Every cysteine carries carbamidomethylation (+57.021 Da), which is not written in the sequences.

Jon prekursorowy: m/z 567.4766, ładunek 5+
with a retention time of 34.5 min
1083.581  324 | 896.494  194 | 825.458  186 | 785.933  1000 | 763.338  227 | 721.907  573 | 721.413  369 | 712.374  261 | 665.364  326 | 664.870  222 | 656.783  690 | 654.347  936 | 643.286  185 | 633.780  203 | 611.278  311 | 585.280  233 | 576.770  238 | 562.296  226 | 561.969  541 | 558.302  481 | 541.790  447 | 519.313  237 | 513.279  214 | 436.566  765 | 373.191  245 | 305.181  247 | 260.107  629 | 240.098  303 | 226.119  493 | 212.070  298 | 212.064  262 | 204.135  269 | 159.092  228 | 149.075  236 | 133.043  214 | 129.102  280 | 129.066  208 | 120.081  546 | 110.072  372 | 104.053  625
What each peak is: y4 at 513.28, y6 at 712.37, y7 at 825.46, y8 at 896.49, y9++ at 541.79, y11++ at 654.35, y11+++ at 436.57, b10++ at 576.77, b11++ at 656.78, b13++ at 763.34, y1-H2O at 129.10, imm M at 104.05, imm H at 110.07, imm F at 120.08, imm C(cam) at 133.04, imm W at 159.09
Best match: EMLHNHSFVGCVNPQWALAQHQTK as its M+1 isotope (probable, 90%)
Mods: only the fixed ones
Theoretical neutral mass: 2831.3384 Da
Share of listed intensity explained: 43%

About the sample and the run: Sample species: Homo sapiens. Experimental condition: strain: U2OS; material: cells; method: Q Exactive HF; fraction: F6. The enzyme used for digestion was trypsin. Tandem mass spectra were obtained by HCD.